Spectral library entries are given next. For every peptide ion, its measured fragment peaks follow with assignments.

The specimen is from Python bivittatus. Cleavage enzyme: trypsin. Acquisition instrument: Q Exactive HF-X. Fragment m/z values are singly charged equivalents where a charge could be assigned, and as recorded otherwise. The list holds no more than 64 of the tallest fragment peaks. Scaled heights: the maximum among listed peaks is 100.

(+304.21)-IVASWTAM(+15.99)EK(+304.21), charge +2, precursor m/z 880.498
110.0716: 5
136.0757: 7
230.1703: 14
232.1769: 5
233.1803: 10
242.1133: 3
305.2143: 21 = cleaved tag
323.2251: 6
388.2878: 6
390.3036: 20 = a1
418.2985: 44 = b1
451.3198: 25 = y1
489.3724: 4 = a2
517.3668: 25 = b2
548.3738: 5
564.4052: 3
580.3630: 10 = y2
588.4044: 20 = b3
657.4261: 4 = b4-18
663.3986: 11 = y3-64
675.4359: 14 = b4
676.3886: 8
679.3223: 6
719.4379: 7
727.3985: 5 = y3
734.4370: 11 = y4-64
798.4350: 5 = y4
808.3657: 9
833.5211: 5 = a5
835.4852: 12 = y5-64
843.5043: 6 = b5-18
861.5152: 8 = b5
899.4826: 7 = y5
944.5523: 3 = b6-18
962.5637: 11 = b6
993.4451: 6
1015.5907: 5 = b7-18
1021.5643: 9 = y6-64
1033.6002: 8 = b7
1085.5642: 4 = y6
1108.5962: 12 = y7-64
1116.6400: 4 = b8-64
1122.4879: 5
1172.5944: 5 = y7
1179.6343: 12 = y8-64
1243.6301: 5 = y8
1245.6801: 5 = b9-64
1278.7017: 15 = y9-64
1307.5673: 7
1342.7029: 9 = y9
1516.8373: 5
1534.8553: 53
1538.8645: 10
1539.8695: 20
1582.8361: 5
1598.8542: 27
1602.8715: 5
1603.8689: 12
1609.9550: 7
1677.9797: 5
1695.9916: 100
1741.9758: 3
1759.9902: 52 = precursor
1772.9167: 3
Probability correct: 99%

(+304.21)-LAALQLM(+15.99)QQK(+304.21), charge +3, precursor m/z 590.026
110.0717: 31
120.0810: 44
136.0757: 21
158.0926: 3
165.0695: 5
175.1190: 10
180.1020: 11
183.1494: 3
197.1286: 4
212.1029: 4
230.1703: 13
232.1769: 3
233.1805: 9
235.1188: 3
240.0975: 6
242.1498: 8 = internal LQ
261.1266: 4 = internal LM(+15.99)
276.1014: 5 = internal M(+15.99)Q
281.1883: 3
288.2029: 10
305.2143: 22 = cleaved tag
323.2248: 26
345.2169: 3
388.2874: 11
390.3033: 6 = a1
401.7623: 3
404.2830: 3
418.2983: 26 = b1
420.2436: 3
451.3199: 62 = y1
461.3036: 3
465.2449: 13
476.3246: 3
477.3250: 7
489.3354: 53 = b2
490.2943: 3
532.3777: 3 = a3
560.3728: 100 = b3
562.3496: 17 = y2-17
564.4037: 3
579.3787: 24 = y2
628.3099: 7
645.4608: 4 = a4
672.3273: 9
673.4563: 62 = b4
676.3879: 4
690.4098: 18 = y3-17
690.4803: 9
707.4373: 14 = y3
755.4363: 4
757.3506: 11
773.4518: 3
773.5204: 6 = a5
790.4741: 11 = y4-64
801.5153: 56 = b5
807.3954: 7
819.4349: 6
836.3928: 6
854.4703: 7 = y4
857.4125: 3
885.4099: 15
903.5586: 6 = y5-64
915.6013: 4
1014.6661: 3
Probability correct: 99%

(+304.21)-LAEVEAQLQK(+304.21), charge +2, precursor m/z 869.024
110.0716: 3
120.0810: 3
173.1496: 2
175.1190: 3
179.1698: 2
230.1702: 21
232.1769: 4
233.1802: 8
305.2143: 21 = cleaved tag
323.2250: 5
342.1291: 2
388.2879: 7
390.3034: 14 = a1
418.2985: 37 = b1
419.2578: 3
451.3199: 39 = y1
456.1725: 3
489.3355: 18 = b2
561.3680: 2 = y2-18
562.3522: 6 = y2-17
579.3789: 21 = y2
582.3207: 3
590.3832: 5 = a3
603.2412: 3
618.3785: 34 = b3
689.4518: 4 = a4
692.4626: 21 = y3
696.3635: 15
702.4468: 8
717.4472: 22 = b4
766.4451: 9
793.4169: 3
803.4949: 5 = y4-17
818.4959: 3 = a5
820.5213: 11 = y4
846.4893: 28 = b5
860.0192: 3 = precursor-18^2
860.5142: 4 = precursor-17^2
878.5073: 3
891.5593: 17 = y5
906.5007: 15
917.5272: 21 = b6
934.5534: 7
1017.5598: 4
1017.5892: 5 = a7
1020.6011: 14 = y6
1045.5853: 27 = b7
1119.6704: 9 = y7
1158.6710: 17 = b8
1175.6943: 3
1248.7120: 6 = y8
1286.7260: 11 = b9
1303.7386: 3
1319.7494: 12 = y9
1352.7604: 3
1432.8333: 4
1504.8674: 3
1507.8783: 5
1558.8813: 5
1561.8917: 3
1563.8997: 7
1575.9022: 32
1580.9185: 70
1737.0409: 100 = precursor
Probability correct: 99%

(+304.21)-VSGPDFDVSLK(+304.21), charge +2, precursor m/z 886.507
120.0810: 4 = imm. F
173.1496: 2
179.1696: 2
230.1702: 15
232.1767: 3
233.1802: 8
304.2302: 2
305.2145: 18 = cleaved tag
323.2248: 2
376.2879: 14 = a1
388.2881: 3
404.2830: 36 = b1
424.2880: 5
451.3198: 30 = y1
452.2829: 13
465.2447: 4
475.1832: 2 = internal PDFD
491.3153: 12 = b2
508.3420: 2
548.3368: 9 = b3
564.4043: 15 = y2
581.3253: 2
582.3286: 3
619.2360: 3
651.4363: 22 = y3
695.4131: 3
706.4420: 6
707.4453: 9
750.5053: 19 = y4
760.4160: 18 = b5
777.4470: 4
792.3875: 2
823.4510: 3
824.4550: 5
865.5325: 6 = y5
879.4890: 2 = a6
907.4835: 5 = b6
937.5375: 4
947.5836: 2
995.5690: 2 = y6-17
1012.6001: 13 = y6
1022.5114: 26 = b7
1065.6003: 7
1093.5850: 3 = a8
1121.5789: 12 = b8
1190.6011: 4 = b9-18
1208.6097: 12 = b9
1213.6146: 3
1224.6796: 5 = y8
1281.7010: 7 = y9
1303.6873: 5 = b10-18
1320.7352: 4
1321.6979: 6 = b10
1368.7330: 17 = y10
1386.7272: 2
1467.8018: 4
1539.8376: 2
1542.8448: 4
1593.8571: 5
1597.8744: 8
1610.8734: 35
1615.8884: 61
1754.0012: 6
1772.0101: 100 = precursor
Probability correct: 99%

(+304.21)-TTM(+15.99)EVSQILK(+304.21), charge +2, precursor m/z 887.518
110.0716: 3
136.0757: 2
212.1029: 3
226.1186: 2
230.1701: 8
232.1768: 3
233.1802: 5
305.2142: 7 = cleaved tag
323.2248: 3
362.2366: 1
362.2720: 2
378.2665: 1 = a1
388.2880: 3
406.2619: 9 = b1
451.3197: 24 = y1
479.3149: 1 = a2
507.3095: 4 = b2
564.4039: 16 = y2
565.3641: 2
590.3455: 2 = b3-64
677.4874: 7 = y3
683.4164: 1
719.3893: 6 = b4-64
783.3875: 6 = b4
805.5469: 4 = y4
818.4583: 7 = b5-64
829.4734: 2
854.4576: 1 = a5
882.4556: 6 = b5
892.5781: 12 = y5
905.4883: 3 = b6-64
969.4860: 3 = b6
991.6464: 6 = y6
1015.5387: 3
1033.5486: 7 = b7-64
1079.5330: 2 = b7-18
1097.5469: 6 = b7
1120.6902: 3 = y7
1146.6324: 10 = b8-64
1168.6537: 7
1177.7104: 7
1182.6371: 1 = a8
1203.7260: 2 = y8-64
1210.6318: 6 = b8
1259.7188: 8 = b9-64
1304.7748: 3 = y9-64
1323.7166: 4 = b9
1405.8210: 2
1477.8531: 2
1480.8647: 2
1530.8765: 2
1533.8835: 2
1548.8914: 31
1552.9039: 31
1595.8718: 2
1612.8916: 13
1616.9039: 15
1623.9941: 4
1666.0026: 2
1692.0135: 6
1710.0280: 100
1756.0146: 4
1758.9999: 2
1774.0269: 46 = precursor
Probability correct: 99%

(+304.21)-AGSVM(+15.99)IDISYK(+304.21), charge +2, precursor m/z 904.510
110.0717: 5
136.0756: 2 = imm. Y
179.1699: 3
230.1702: 18
232.1769: 5
233.1802: 10
276.2169: 3
305.2144: 18 = cleaved tag
323.2251: 4
348.2567: 6 = a1
376.2516: 17 = b1
388.2876: 7
433.2732: 7 = b2
434.2574: 12
451.3200: 38 = y1
475.3197: 3
492.3096: 2 = a3
520.3053: 12 = b3
538.3504: 2
547.3414: 7
562.3519: 3
579.3787: 6
591.3792: 14 = a4
601.3631: 2 = b4-18
614.3832: 13 = y2
619.3738: 14 = b4
648.3901: 3
649.3915: 5
678.4466: 8
701.4136: 32 = y3
719.4260: 6
720.4299: 15
761.4839: 4
766.4092: 8 = b5
805.5194: 3
814.4978: 26 = y4
832.5123: 3
833.5134: 22
879.4954: 5 = b6
929.5259: 11 = y5
930.5223: 24 = b7-64
994.5198: 13 = b7
1042.6064: 16 = y6
1107.6031: 6 = b8
1125.6523: 10 = y7-64
1130.6427: 4 = b9-64
1131.5925: 3
1189.6467: 3 = y7
1194.6353: 2 = b9
1275.6898: 4
1368.7701: 5 = y10-64
1439.8088: 3
1511.8488: 2
1514.8478: 3
1564.8690: 4
1583.8793: 43
1586.8898: 9
1587.8936: 24
1646.8748: 14
1650.8887: 14
1687.9528: 3
1726.0065: 6
1744.0134: 100
1792.9937: 3
Probability correct: 99%